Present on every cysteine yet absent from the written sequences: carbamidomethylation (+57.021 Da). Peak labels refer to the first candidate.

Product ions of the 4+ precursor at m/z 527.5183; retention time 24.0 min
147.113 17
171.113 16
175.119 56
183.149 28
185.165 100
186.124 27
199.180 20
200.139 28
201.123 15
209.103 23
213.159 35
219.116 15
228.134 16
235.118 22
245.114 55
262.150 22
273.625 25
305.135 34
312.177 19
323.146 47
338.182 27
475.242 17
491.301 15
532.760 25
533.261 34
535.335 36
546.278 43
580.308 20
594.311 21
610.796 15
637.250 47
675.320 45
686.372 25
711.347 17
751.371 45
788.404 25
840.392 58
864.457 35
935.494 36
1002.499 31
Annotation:
- 175.119: y1 +R
- 312.177: y2 +H
- 475.242: y3 +Y
- 546.278: y4 +A
- 675.320: y5 +E
- 788.404: y6 +L
- 1002.499: y8 +DV
- 594.311: y10 2+ +GK
- 686.372: y12 2+ +AL
- 209.103: b2 +HA
- 323.146: b3 +N
- 637.250: b6 +PCG
- 610.796: b12 2+
- 305.135: b3-H2O
- 228.134: internal GVA
Peptide call: HANPCGVALGKDVLEAYHR (firm, 99%)
Modified residues: only the fixed ones
Formula: C91H143N29O27S
Calculated mass: 2106.0429 Da
Bonds covered: 13 of 18
Protein match: Bifunctional purine biosynthesis protein PurH (purH, B6ENA8)
Protein positions: 289-307
Observed mass: 2106.044 Da
Residues whose order the peaks leave open: H1-A2, P4-G6, A8-L9, G10-K11

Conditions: Taxon: Aliivibrio salmonicida LFI1238. Sample details: strain: LFI1238; medium: minimal medium with 1% beta-chitin as sole carbon source; time: mid-exponential phase. Proteolysis: trypsin. For these measurements the instrument was Q Exactive and fragmentation was done by HCD.